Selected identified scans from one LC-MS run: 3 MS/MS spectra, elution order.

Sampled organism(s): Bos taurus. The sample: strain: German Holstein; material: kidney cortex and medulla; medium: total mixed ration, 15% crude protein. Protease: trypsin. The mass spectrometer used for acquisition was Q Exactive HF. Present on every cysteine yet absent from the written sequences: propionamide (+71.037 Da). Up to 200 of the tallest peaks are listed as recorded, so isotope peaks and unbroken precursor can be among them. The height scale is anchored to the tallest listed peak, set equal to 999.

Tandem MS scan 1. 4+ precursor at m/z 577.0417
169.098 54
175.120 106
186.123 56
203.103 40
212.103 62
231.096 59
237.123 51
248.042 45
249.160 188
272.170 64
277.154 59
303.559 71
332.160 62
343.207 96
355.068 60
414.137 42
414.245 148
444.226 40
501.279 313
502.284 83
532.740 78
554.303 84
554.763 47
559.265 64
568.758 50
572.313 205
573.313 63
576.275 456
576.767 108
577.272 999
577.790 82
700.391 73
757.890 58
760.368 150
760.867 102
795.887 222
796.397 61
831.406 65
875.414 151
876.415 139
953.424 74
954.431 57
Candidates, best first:
- FPAQVPSAHQPSASGGAAAASAAPR as its M+1 isotope	0.90
PTMs: none
Theoretical neutral mass: 2303.1407 Da
Fragment assignments:
169.098,int. PA
175.120,y1
272.170,y2
343.207,y3
414.245,y4
444.226,b4
501.279,y5
502.284,y5 iso1
554.303,y6-H2O
572.313,y6
573.313,y6 iso1
760.368,b16++
760.867,b16++ iso1
795.887,b17++
831.406,b18++

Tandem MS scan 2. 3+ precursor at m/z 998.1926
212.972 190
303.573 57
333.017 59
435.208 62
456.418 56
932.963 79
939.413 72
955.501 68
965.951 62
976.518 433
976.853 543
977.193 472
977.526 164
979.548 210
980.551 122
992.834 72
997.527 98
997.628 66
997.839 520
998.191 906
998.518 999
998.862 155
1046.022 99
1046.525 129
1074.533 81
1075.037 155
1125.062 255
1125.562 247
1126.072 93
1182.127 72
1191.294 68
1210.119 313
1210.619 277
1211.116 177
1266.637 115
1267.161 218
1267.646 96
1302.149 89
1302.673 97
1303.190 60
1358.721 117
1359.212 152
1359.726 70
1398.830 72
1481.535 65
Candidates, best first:
- KM[+15.9949]LALGITGPEGHELSRPEAVEAEATLR as its M+1 isotope	0.90
PTMs: oxidation on M2
Theoretical neutral mass: 2990.5495 Da
Fragment assignments:
932.963,y17++
976.518,parent-CH4SO+++
976.853,parent-CH4SO+++ iso1
977.193,parent-CH4SO+++ iso2
977.526,parent-CH4SO+++ iso3
1046.022,y19++
1046.525,y19++ iso1
1074.533,y20++
1075.037,y20++ iso1
1125.062,y21++
1125.562,y21++ iso1
1126.072,y21++ iso2
1210.119,y23++
1210.619,y23++ iso1
1211.116,y23++ iso2
1266.637,b24++
1302.149,b25++
1358.721,y26++
1359.212,y26++ iso1

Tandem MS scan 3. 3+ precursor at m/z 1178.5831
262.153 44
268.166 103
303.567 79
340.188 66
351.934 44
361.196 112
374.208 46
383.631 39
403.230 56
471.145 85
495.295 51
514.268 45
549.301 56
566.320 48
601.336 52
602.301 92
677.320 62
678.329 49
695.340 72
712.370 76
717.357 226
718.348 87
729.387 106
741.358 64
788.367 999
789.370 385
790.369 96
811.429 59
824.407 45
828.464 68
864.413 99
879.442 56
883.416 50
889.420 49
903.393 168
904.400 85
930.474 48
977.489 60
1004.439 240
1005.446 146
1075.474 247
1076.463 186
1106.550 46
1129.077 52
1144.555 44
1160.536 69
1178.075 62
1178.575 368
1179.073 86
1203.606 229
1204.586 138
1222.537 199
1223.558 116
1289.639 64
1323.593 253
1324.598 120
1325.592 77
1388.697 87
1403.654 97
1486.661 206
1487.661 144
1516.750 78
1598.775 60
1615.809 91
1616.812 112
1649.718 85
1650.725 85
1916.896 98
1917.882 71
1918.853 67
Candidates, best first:
- LNPGIAYVQGM[+15.9949]NEIVGPLYYTFATDPNSEWR as its M+2 isotope	0.90
PTMs: oxidation on M11
Theoretical neutral mass: 3530.6817 Da
Fragment assignments:
268.166,int. PGI
361.196,y2
374.208,int. PLY
495.295,b5
549.301,b6-NH3
566.320,b6
601.336,int. PGIAYV
712.370,b7-NH3
729.387,b7
788.367,y6
789.370,y6 iso1
790.369,y6 iso2
811.429,b8-NH3
828.464,b8
903.393,y7
904.400,y7 iso1
1004.439,y8
1005.446,y8 iso1
1075.474,y9
1222.537,y10
1323.593,y11
1324.598,y11 iso1
1325.592,y11 iso2
1403.654,b13
1486.661,y12
1487.661,y12 iso1
1516.750,b14
1598.775,b15-NH3
1615.809,b15
1616.812,b15 iso1
1649.718,y13
1650.725,y13 iso1
1916.896,y16